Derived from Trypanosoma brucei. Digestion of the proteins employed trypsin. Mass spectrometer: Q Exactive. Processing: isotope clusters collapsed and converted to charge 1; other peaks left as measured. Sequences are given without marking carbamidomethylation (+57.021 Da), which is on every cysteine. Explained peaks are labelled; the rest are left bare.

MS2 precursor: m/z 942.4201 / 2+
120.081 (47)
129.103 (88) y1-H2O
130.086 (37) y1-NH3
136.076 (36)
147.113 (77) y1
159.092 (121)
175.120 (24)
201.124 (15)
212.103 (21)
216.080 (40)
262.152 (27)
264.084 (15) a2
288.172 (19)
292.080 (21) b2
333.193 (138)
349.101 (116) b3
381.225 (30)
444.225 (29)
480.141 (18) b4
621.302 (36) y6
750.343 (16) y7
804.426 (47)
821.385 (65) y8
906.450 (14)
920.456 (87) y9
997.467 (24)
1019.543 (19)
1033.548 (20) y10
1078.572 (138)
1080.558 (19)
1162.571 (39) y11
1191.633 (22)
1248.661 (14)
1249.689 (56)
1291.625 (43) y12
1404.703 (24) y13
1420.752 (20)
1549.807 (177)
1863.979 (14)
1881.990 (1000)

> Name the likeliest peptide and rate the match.
1. CMGMLEEIVAEGCSAVK, 99%

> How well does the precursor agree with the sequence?
Theory gives m/z 942.4221; the error is then -2.2 ppm.

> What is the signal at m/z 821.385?
m/z 821.385 = y8; the last 8 residues (AEGCSAVK), charge 1+.